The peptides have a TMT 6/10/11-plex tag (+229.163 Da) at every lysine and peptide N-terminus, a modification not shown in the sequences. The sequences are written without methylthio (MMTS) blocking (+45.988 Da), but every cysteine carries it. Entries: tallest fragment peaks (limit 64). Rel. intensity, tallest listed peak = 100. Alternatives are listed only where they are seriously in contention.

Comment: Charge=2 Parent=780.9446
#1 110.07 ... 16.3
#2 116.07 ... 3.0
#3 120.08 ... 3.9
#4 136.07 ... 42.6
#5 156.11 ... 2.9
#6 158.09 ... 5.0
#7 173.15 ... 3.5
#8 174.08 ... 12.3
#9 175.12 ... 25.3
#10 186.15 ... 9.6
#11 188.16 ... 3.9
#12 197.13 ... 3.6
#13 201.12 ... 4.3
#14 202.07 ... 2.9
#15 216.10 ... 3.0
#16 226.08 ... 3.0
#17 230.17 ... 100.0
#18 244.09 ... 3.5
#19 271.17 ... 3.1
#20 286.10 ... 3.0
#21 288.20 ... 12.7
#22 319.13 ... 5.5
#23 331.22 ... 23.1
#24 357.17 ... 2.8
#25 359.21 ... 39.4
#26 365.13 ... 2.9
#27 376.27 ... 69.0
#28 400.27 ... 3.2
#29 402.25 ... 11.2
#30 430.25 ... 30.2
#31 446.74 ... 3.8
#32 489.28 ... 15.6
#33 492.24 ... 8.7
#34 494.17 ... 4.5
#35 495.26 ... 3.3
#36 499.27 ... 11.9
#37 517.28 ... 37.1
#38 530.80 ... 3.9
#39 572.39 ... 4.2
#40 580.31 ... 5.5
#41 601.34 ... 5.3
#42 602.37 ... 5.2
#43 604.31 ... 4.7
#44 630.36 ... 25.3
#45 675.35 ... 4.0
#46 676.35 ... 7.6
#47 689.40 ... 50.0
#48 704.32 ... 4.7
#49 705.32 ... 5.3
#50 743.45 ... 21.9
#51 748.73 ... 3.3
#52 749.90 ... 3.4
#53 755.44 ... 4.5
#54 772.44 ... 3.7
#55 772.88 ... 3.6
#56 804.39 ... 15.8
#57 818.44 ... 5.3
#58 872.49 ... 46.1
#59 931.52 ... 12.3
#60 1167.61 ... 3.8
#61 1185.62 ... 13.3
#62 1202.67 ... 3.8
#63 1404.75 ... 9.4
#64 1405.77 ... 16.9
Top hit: EASLLEPTDK, almost certain
PTMs: only the fixed ones
Calculated mass: 1559.8812 Da
Precursor error: -4.2 ppm
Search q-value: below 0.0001
Protein: Microtubule-associated protein tau (Mapt, P19332)
Measured neutral mass: 1559.875 Da
Order not fixed by the main ion series: P7-D9
Assignments: 201.12 [internal-SL], 230.17 [tag ion], 331.22 [a1], 359.21 [b1], 376.27 [y1], 402.25 [a2], 430.25 [b2], 489.28 [a3], 499.27 [b3-H2O], 517.28 [b3], 602.37 [a4], 630.36 [b4], 689.40 [y4], 743.45 [b5], 772.44 [precursor-NH3^2+], 818.44 [y5], 872.49 [b6], 931.52 [y6], 1167.61 [b9-H2O], 1185.62 [b9], 1202.67 [y9]

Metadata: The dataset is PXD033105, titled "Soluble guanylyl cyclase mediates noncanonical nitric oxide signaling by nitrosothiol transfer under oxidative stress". The study's record names Mus musculus and Rattus norvegicus. Digestion enzyme: trypsin. Instrument used: Q Exactive HF.